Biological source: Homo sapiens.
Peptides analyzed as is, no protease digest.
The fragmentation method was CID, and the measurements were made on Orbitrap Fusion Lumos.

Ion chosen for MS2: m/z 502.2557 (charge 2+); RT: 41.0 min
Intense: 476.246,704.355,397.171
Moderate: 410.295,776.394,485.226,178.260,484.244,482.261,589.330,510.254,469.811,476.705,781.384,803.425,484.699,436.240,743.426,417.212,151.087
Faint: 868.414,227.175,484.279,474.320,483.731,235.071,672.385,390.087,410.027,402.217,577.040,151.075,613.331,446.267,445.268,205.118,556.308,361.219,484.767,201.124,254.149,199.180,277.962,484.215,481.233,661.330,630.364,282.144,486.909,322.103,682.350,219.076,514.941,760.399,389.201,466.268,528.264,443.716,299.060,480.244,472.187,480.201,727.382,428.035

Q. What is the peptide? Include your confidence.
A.
1. EAVDIDRSV, 0.99

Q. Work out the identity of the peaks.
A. y(2) (205.118) | y(3) (361.219) | y(4) (476.246) | y(5) (589.330) | y(6) (704.355) | y(7) (803.425) | y(7)^2+ (402.217) | b(5) (528.264) | b(8)^2+ (443.716) | b(3)-H2O (282.144) | b(4)-H2O (397.171) | b(5)-H2O (510.254) | b(7)-H2O (781.384) | b(8)-H2O (868.414)

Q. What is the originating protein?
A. Mitochondrial-processing peptidase subunit alpha (PMPCA, Q10713), residues 282 to 290.